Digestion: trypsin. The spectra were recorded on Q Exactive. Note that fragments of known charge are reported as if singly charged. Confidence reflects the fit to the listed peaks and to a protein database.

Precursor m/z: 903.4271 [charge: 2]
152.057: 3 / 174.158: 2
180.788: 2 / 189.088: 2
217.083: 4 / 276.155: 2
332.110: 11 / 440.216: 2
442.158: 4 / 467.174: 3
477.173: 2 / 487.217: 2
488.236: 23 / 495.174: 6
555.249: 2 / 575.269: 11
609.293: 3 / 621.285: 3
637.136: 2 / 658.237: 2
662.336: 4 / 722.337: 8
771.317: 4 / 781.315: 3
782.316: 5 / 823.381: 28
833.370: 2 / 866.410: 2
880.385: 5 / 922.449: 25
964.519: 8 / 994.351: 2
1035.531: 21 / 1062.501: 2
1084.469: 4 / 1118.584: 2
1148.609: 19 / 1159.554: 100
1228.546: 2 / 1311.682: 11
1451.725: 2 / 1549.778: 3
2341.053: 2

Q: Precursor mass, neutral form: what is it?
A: 1804.840 Da, which is the difference m/z − 1.00728 multiplied by 2.

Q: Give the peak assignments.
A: 823.381: y7, 922.449: y8, 488.236: y4, 1035.531: y9, 1148.609: y10, 575.269: y5, 1311.682: y11, 332.110: b3, 722.337: y6, 495.174: b4, 217.083: b2, 442.158: DYY internal, 771.317: b6, 467.174: a4, 276.155: y2, 658.237: b5, 189.088: a2, 555.249: DYYL internal, 440.216: YYL internal

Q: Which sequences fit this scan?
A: SEDYYLLVTFSPDEK, high, 99%

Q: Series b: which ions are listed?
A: b2, b3, b4, b5 and b6.

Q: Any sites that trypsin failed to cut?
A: None.

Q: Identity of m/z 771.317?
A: The peak at m/z 771.317 is b6: the first 6 residues (SEDYYL), charge 1+.

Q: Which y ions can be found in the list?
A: y2, y4, y5, y6, y7, y8, y9, y10 and y11.